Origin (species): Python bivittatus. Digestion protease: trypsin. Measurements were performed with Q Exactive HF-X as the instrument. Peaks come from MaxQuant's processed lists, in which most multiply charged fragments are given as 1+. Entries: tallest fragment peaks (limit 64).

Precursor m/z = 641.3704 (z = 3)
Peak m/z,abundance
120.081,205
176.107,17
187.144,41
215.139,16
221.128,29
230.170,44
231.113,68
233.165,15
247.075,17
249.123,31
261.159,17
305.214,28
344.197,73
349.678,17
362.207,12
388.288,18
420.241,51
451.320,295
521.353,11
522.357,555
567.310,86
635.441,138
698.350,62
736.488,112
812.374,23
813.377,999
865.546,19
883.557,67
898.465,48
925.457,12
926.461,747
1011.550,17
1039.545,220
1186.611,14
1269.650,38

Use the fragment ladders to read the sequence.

The precursor sits at m/z 641.3704 with charge 3+, so the neutral mass is 1921.089 Da.

The y ladder begins at 19.018 (water plus a proton) and is read from the C-terminus:
y1 451.320: +432.302 = K(+304.21)
y2 522.357: +71.037 = A
y3 635.441: +113.084 = L/I
y4 736.488: +101.047 = T
y5 883.557: +147.069 = F
What remains between the final y ion and the whole peptide (MH+)? 1038.54 = a gap (residues unknown)

The b ladder begins at 1.007 (a proton) and is read from the N-terminus:
b1 420.241: +419.234 = D with the terminal +304.21
b2 567.310: +147.069 = F
b3 698.350: +131.040 = M
b4 813.377: +115.027 = D
b5 926.461: +113.084 = L/I
b6 1039.545: +113.084 = L/I
b7 1186.611: +147.066 = F

The match is the peptide [TMTpro]-DFMDIIFTLAK[TMTpro]. Its calculated mass is 1921.088 Da. The steps do not tell L from I, so the letters chosen there are not shown by the ladders.

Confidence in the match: 99%
Fragment annotation: 451.320 y1+, 522.357 y2+, 635.441 y3+, 736.488 y4+, 883.557 y5+, 420.241 b1+, 567.310 b2+, 698.350 b3+, 813.377 b4+, 926.461 b5+, 1039.545 b6+, 1186.611 b7+, 865.546 y5-H2O+, 1269.650 b8-H2O+, 898.465 a5+, 1011.550 a6+, 187.144 internal TL-CO, 215.139 internal TL, 221.128 internal FT-CO, 231.113 internal FT-H2O, 233.165 internal IF-CO, 247.075 internal MD, 249.123 internal FT, 261.159 internal IF, 344.197 internal IFT-H2O, 362.207 internal IFT, 120.081 immonium F, 305.214 whole tag